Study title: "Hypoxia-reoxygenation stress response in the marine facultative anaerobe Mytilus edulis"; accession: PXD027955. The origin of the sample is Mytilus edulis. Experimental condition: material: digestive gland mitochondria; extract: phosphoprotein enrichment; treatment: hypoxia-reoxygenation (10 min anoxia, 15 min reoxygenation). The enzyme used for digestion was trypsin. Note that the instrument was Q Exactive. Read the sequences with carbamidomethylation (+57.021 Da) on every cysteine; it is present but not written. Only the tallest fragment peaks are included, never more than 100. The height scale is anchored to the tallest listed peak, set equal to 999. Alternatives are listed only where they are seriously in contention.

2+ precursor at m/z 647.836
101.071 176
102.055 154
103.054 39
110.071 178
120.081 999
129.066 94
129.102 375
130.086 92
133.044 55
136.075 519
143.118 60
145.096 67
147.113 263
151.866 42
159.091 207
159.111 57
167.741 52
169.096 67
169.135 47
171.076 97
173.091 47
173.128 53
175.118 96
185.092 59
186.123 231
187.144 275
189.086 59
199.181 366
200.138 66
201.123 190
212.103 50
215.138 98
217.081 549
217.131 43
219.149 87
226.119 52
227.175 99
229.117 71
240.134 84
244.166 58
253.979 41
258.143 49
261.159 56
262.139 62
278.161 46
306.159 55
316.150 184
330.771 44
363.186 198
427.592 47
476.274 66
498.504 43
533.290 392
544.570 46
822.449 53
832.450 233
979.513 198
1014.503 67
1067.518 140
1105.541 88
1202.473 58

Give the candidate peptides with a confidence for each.
#1 TDVFWIGLTDK, probability 99%

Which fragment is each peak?
y1: 147.113
y2: 262.139
y3: 363.186
y4: 476.274
y5: 533.290
y7: 832.450
y8: 979.513
b2: 217.081
b3: 316.150
y1-H2O: 129.102
y1-NH3: 130.086
y5-H2O++: 258.143
a2: 189.086
int. LT-CO: 187.144
int. LT: 215.138
immonium F: 120.081
immonium W: 159.091

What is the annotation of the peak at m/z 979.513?
At m/z 979.513 the ion is y8, which denotes the last 8 residues (FWIGLTDK), charge 1+.